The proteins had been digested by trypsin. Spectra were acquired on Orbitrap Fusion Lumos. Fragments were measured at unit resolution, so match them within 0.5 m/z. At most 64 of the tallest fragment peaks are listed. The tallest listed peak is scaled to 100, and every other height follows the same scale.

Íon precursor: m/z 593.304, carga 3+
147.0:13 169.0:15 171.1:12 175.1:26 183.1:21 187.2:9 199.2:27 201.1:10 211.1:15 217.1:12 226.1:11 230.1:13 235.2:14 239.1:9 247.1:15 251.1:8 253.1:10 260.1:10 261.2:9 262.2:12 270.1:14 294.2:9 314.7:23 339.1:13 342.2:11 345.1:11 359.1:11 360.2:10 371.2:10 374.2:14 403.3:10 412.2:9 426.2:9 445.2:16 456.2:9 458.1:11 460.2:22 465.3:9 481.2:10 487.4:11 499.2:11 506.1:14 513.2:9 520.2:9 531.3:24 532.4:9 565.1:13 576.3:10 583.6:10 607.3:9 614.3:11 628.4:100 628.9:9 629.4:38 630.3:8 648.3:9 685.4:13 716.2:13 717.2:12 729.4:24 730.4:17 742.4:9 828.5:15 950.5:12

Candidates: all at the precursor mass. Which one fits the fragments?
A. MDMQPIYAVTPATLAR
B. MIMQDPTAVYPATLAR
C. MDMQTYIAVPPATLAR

(A)
The counts of b and y ions that match are 12 for A, 8 for B and 9 for C.

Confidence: 99%
Peaks accounted for: 175.1 y1, 247.1 b2, 342.2 y3-NH3, 460.2 y4, 506.1 b4, 531.3 y5, 532.4 y5 isotope, 628.4 y6, 716.2 b6, 729.4 y7, 828.5 y8